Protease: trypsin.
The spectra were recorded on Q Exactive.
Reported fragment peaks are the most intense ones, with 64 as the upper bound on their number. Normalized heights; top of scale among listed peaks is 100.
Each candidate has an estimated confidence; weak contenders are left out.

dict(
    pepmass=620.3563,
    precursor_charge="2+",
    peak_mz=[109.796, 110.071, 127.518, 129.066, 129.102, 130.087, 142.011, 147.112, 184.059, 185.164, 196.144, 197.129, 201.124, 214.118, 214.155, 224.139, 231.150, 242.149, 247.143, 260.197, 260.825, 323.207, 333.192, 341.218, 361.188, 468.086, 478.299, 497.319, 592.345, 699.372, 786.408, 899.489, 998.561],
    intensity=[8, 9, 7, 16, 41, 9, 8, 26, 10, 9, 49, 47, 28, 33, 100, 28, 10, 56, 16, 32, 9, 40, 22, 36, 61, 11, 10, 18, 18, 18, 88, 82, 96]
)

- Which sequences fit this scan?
  QIVISSDRPPK, 0.99

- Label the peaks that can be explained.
  147.112 (y1) | 497.319 (y4) | 699.372 (y6) | 786.408 (y7) | 998.561 (y9) | 242.149 (b2) | 341.218 (b3) | 899.489 (b8) | 129.102 (y1-H2O) | 130.087 (y1-NH3) | 224.139 (b2-H2O) | 323.207 (b3-H2O) | 214.155 (a2) | 201.124 (int. IS)

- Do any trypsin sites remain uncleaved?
  There are none.

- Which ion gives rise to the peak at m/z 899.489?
  m/z 899.489 is due to b8, that is, the first 8 residues (QIVISSDR), charge 1+.

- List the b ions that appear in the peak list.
  b2, b3 and b8.